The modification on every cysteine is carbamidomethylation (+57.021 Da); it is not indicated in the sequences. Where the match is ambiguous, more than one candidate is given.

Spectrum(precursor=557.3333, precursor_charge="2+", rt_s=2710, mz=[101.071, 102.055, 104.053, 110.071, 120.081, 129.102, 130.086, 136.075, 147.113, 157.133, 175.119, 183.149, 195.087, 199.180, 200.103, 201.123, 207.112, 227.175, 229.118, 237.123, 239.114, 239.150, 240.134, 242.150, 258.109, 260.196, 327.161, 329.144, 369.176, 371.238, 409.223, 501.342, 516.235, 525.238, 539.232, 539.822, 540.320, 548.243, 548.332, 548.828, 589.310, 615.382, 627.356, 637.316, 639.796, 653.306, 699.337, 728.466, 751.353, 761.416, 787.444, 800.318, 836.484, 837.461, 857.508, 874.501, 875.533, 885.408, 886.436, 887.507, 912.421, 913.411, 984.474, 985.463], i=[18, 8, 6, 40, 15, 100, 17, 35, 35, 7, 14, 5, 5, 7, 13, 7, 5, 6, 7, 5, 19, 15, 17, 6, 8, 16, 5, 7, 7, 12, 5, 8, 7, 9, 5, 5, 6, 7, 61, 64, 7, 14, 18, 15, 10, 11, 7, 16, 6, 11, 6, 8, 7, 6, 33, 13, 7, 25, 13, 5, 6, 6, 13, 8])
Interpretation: QKELNLQIK (99%)
Mods: none
Monoisotopic mass: 1112.6554 Da
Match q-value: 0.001
Precursor neutral mass: 1112.652 Da
Stretches of unproven order: Q1-K2, L6-Q7
Peaks accounted for:
y(1)-H2O: 129.102
precursor-H2O 2+: 548.332
y(1): 147.113
y(7): 857.508
a(1): 101.071
b(2)-NH3: 240.134
y(1)-NH3: 130.086
y(2): 260.196
y(6): 728.466
b(2)-H2O: 239.150
y(5): 615.382
imm. E: 102.055
y(4): 501.342
b(3)-NH3: 369.176

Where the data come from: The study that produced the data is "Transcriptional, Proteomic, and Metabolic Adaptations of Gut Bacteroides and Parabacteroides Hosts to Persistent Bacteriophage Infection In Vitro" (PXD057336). Digest: trypsin. Instrument and fragmentation method: Orbitrap Exploris 480, HCD.